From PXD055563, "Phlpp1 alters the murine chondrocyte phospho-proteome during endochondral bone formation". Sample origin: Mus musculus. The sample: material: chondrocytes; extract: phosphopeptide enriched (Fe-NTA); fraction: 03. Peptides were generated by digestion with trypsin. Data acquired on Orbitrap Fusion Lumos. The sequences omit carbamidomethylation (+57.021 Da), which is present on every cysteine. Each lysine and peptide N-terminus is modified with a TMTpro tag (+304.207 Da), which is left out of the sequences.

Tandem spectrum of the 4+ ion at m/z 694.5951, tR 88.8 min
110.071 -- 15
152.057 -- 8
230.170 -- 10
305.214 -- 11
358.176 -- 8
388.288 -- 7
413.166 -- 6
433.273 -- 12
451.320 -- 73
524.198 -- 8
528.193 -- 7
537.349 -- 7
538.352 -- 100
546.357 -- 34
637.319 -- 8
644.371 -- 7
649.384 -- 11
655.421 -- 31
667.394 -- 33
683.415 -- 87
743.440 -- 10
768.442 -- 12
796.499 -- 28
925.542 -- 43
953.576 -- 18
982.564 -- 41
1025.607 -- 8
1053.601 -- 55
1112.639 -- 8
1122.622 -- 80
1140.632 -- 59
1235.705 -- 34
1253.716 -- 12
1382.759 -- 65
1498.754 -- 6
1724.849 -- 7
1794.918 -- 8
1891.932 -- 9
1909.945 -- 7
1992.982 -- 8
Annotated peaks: 538.352: y2, 683.415: b3, 1122.622: b8-H2O, 451.320: y1, 1382.759: b10, 1140.632: b8, 1053.601: b7, 925.542: b5, 982.564: b6, 1235.705: b9-H2O, 546.357: b2, 667.394: y3, 655.421: a3, 796.499: b4, 110.071: H immonium, 1253.716: b9, 433.273: b1, 768.442: y4, 305.214: intact tag, 649.384: y3-H2O, 1025.607: a7, 1794.918: b14-H3PO4, 1112.639: a8, 1909.945: b15-H3PO4
Leading candidate: QLHIEGASLELS[Phospho]DDDTESK, confident, 98%
Theoretical neutral mass: 2774.3508 Da; Precursor mass error: +0.2 ppm; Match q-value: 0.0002; Source protein: Myosin-10 (Myh10, Q61879); Precursor neutral mass: 2774.351 Da